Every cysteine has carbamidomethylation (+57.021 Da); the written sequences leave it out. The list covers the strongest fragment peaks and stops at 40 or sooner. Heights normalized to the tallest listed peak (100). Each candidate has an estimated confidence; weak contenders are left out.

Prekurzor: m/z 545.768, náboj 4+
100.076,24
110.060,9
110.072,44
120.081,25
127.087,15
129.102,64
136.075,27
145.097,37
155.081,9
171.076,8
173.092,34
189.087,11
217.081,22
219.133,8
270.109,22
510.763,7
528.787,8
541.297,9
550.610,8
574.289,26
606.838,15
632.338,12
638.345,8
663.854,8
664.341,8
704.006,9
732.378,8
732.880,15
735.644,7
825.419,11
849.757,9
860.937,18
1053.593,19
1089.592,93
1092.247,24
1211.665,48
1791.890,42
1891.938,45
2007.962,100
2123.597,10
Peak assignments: 219.13 -> y2; 1211.67 -> y12; 663.85 -> y13^2; 732.38 -> y14^2; 825.42 -> y16^2; 550.61 -> y16^3; 860.94 -> y17^2; 574.29 -> y17^3; 1791.89 -> y18; 2007.96 -> y20; 173.09 -> b2; 155.08 -> b2-18; 270.11 -> b3-18; 145.10 -> a2; 189.09 -> internal TD-28; 217.08 -> internal TD; 110.07 -> immonium H
Best hit: ATDTAADAHDPARPGAKVSESL (90%)
Calculated mass: 2179.0505 Da
Intensity explained: 49%
Backbone bonds with an ion: 8 of 21
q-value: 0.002
Species: Bos taurus

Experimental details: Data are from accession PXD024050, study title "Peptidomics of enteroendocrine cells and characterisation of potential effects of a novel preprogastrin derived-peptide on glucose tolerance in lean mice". Organism of origin: Mus musculus. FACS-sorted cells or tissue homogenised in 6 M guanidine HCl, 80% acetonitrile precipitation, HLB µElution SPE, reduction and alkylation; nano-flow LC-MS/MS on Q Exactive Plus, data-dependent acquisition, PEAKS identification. Sample preparation did not include digestion with a protease.